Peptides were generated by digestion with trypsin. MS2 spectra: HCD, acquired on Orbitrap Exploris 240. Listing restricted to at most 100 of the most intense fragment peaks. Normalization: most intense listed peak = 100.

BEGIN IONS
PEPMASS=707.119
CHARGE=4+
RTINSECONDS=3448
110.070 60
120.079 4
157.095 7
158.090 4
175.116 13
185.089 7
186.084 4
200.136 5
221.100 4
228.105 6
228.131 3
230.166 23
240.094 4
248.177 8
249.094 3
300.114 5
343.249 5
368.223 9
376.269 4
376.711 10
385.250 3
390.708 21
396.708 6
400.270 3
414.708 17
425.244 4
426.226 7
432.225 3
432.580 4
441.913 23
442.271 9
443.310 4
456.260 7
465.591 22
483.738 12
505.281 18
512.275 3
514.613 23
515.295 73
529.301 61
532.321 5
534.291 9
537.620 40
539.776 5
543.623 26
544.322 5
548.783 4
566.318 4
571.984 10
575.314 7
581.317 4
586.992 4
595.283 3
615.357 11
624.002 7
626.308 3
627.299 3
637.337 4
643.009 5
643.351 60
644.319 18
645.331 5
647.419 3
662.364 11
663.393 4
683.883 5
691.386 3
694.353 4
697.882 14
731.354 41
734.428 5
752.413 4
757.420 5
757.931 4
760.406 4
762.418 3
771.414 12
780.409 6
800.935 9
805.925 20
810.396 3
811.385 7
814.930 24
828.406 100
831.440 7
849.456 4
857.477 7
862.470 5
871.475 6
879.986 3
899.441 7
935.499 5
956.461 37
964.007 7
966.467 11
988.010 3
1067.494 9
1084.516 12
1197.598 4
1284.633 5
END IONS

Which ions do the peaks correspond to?
828.406 (y8), 515.295 (b3), 529.301 (y5), 643.351 (b4), 110.070 (immonium H), 731.354 (y7), 956.461 (y10), 543.623 (b11+++), 814.930 (b11++), 441.913 (b8+++), 514.613 (b10+++), 230.166 (intact tag), 465.591 (b9+++), 390.708 (b5++), 805.925 (b11-H2O++), 414.708 (y8++), 697.882 (b9++), 175.116 (y1), 1084.516 (y11), 771.414 (b10++), 483.738 (b7++), 966.467 (b7), 615.357 (a4), 662.364 (b8++), 1067.494 (y11-NH3), 442.271 (y4), 368.223 (y3-NH3), 157.095 (int. PS-CO), 185.089 (int. PS), 624.002 (b13+++), 811.385 (y8-NH3), 426.226 (b6++), 964.007 (b14++), 899.441 (y9), 780.409 (b5), 871.475 (b12++), 643.009 (b14+++), 935.499 (b13++), 1284.633 (y13), 343.249 (b1), 862.470 (b12-H2O++), 300.114 (int. PSD), 544.322 (int. ADK[+229.1629]), 663.393 (int. K[+229.1629]AFS), 158.090 (y1-NH3), 752.413 (a5), 186.084 (int. QG), 425.244 (y4-NH3), 120.079 (immonium F), 581.317 (b12+++), 1197.598 (y12), 691.386 (int. DK[+229.1629]AF), 512.275 (y5-NH3), 810.396 (y8-H2O), 988.010 (y17++), 627.299 (y6-NH3), 400.270 (b2), 385.250 (y3)

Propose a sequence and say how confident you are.
[+229.1629]-LGDQHADK[+229.1629]AFSIQGAPSDSGPLR [secure]

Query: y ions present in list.
y1, y3, y4, y5, y7, y8, y9, y10, y11, y12, y13 and y17.

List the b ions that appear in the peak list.
b1, b2, b3, b4, b5, b6, b7, b8, b9, b10, b11, b12, b13 and b14.